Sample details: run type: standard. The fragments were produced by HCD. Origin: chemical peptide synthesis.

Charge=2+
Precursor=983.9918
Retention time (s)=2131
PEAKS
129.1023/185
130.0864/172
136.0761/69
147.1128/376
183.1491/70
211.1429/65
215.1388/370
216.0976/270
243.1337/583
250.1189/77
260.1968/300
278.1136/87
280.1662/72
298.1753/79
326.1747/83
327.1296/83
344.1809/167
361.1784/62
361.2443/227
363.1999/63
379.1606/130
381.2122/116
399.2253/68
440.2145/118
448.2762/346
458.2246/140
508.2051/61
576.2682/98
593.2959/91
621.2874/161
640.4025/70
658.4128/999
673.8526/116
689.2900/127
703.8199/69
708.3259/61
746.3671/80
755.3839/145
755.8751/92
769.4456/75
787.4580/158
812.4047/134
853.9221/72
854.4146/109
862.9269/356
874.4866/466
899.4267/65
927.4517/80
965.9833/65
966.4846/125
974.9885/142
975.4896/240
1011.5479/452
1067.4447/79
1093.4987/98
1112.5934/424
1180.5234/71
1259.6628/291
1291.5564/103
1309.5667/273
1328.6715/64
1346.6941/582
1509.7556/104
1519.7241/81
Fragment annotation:
129.10	y1-18
130.09	y1-17
136.08	immonium Y
147.11	y1
183.15	int. PL-28
211.14	int. PL
215.14	a2
216.10	int. TN
243.13	b2
250.12	int. NY-28
260.20	y2
278.11	int. NY
280.17	int. PLS-18
298.18	int. PLS
326.17	b3-18
344.18	b3
361.24	y3
379.16	int. TNY
399.23	int. PLST
440.21	b4-18
448.28	y4
458.22	b4
508.21	int. ETNY
593.30	a5
621.29	b5
640.40	y6-18
658.41	y6
673.85	y12^2
703.82	b12^2
708.33	b6
755.38	y13^2
769.45	y7-18
787.46	y7
812.40	y14^2
853.92	y15-18^2
854.41	y15-17^2
862.93	y15^2
874.49	y8
927.45	y16^2
974.99	precursor-18^2
975.49	precursor-18^2 iso1
1011.55	y9
1093.50	b9
1112.59	y10
1180.52	b10
1259.66	y11
1291.56	b11-18
1309.57	b11
1346.69	y12
1509.76	y13
Suggested sequence: LETNYSFTHSEPLSTIK
Assignment confidence: 0.99
Modified residues: none
Precursor error: +0.3 ppm
Share of listed intensity explained: 89%
Backbone bonds with an ion: 16 of 16
Neutral mass: 1965.969 Da
Order not shown by the fragments: none